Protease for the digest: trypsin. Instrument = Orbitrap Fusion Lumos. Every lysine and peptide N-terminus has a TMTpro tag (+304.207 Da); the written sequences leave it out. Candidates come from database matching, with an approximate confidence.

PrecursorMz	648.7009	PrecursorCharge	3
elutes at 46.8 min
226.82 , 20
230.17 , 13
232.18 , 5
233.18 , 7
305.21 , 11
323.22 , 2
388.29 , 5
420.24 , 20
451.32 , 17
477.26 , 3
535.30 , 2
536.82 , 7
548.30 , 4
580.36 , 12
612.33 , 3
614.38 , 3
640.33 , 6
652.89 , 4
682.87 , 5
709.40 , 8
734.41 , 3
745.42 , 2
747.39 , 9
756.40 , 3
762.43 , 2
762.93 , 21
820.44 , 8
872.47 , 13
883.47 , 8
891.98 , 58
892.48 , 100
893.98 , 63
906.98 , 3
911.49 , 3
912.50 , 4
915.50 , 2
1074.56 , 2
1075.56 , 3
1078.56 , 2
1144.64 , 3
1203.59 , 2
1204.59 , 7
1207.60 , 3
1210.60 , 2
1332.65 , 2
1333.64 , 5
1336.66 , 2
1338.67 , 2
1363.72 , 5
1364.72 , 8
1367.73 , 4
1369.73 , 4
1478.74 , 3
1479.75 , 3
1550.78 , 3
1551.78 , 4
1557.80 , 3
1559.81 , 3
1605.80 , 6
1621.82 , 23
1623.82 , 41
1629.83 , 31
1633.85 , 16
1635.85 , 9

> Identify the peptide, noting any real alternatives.
* DGYKYEEK (99%)

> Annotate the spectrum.
305.21: whole tag
420.24: b1+
451.32: y1+
477.26: b2+
536.82: b4++
580.36: y2+
612.33: a3+
640.33: b3+
652.89: y5++
682.87: b6++
709.40: y3+
734.41: y6++
747.39: b7++
762.93: y7++
872.47: y4+